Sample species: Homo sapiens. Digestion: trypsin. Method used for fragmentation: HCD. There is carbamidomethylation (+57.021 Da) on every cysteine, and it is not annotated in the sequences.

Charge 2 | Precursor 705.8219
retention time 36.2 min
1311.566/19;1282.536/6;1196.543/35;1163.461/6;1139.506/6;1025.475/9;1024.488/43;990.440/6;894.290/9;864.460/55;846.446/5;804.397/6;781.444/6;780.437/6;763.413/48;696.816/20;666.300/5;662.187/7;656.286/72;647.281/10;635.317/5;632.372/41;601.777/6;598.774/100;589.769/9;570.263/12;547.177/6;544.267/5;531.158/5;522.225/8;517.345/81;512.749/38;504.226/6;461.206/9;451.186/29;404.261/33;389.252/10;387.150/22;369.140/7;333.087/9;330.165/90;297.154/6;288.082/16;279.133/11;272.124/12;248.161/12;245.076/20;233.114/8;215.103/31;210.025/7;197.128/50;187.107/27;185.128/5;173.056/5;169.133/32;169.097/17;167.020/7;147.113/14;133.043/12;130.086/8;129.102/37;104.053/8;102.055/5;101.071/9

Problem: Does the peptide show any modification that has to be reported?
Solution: No, none to report.

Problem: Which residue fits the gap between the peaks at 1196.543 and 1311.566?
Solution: Taking the difference yields 115.023, in agreement with aspartate (D), residue mass 115.027.

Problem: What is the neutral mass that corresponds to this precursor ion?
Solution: 1409.629 Da, found by subtracting 1.00728 from the m/z and multiplying the difference by 2.

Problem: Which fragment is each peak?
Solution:
147.113: y1
248.161: y2
404.261: y3
517.345: y4
632.372: y5
763.413: y6
864.460: y7
1024.488: y8
512.749: y8(2+)
570.263: y9(2+)
1196.543: y10
598.774: y10(2+)
1311.566: y11
656.286: y11(2+)
215.103: b2
272.124: b3
387.150: b4
547.177: b5
894.290: b8
129.102: y1-18
130.086: y1-17
846.446: y7-18
589.769: y10-18(2+)
647.281: y11-18(2+)
369.140: b4-18
187.107: a2
696.816: p-18(2+)
173.056: internal-DG
288.082: internal-DGD
333.087: internal-GDC
461.206: internal-TMDI
104.053: M immonium
133.043: C(cam) immonium

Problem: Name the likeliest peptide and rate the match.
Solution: VDGDCTMDIRTK
Estimated probability: 0.99

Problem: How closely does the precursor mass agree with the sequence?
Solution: That is an error of +1.0 ppm, since the calculated m/z is 705.8212.